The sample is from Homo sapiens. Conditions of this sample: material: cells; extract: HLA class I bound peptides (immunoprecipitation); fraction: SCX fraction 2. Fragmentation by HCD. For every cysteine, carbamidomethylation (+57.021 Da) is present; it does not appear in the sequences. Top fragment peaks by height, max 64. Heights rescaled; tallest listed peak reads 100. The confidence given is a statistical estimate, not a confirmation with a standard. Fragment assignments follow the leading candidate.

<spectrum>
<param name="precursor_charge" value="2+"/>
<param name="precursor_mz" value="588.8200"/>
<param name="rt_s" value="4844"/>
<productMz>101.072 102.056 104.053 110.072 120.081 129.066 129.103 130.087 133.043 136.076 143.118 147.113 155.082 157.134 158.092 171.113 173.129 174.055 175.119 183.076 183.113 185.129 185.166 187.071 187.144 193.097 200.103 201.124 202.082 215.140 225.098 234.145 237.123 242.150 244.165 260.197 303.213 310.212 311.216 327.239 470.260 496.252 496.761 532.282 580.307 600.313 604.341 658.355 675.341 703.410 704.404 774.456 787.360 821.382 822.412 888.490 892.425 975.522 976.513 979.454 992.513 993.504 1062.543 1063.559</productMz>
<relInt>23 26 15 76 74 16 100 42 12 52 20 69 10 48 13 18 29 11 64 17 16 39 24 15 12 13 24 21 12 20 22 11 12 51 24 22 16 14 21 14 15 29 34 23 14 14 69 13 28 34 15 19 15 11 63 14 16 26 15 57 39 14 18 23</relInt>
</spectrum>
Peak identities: {"147.113": "y1", "303.213": "y2", "675.341": "y5", "822.412": "y6", "992.513": "y8", "496.761": "y8++", "1063.559": "y9", "532.282": "y9++", "185.129": "b2", "242.150": "b3", "129.103": "y1-H2O", "130.087": "y1-NH3", "157.134": "a2", "580.307": "prec-NH3++", "102.056": "immonium E", "120.081": "immonium F"}
Top hit: LAGLFNEQ[Deamidated]RK
Match confidence: 70%
Other contenders: LAGLFN[Deamidated]EQRK, 25%
Localization is not certain.
Source protein: Hypoxia up-regulated protein 1 (HYOU1, Q9Y4L1)
Residues: 283-292
Taxon: Homo sapiens
Neutral mass: 1175.625 Da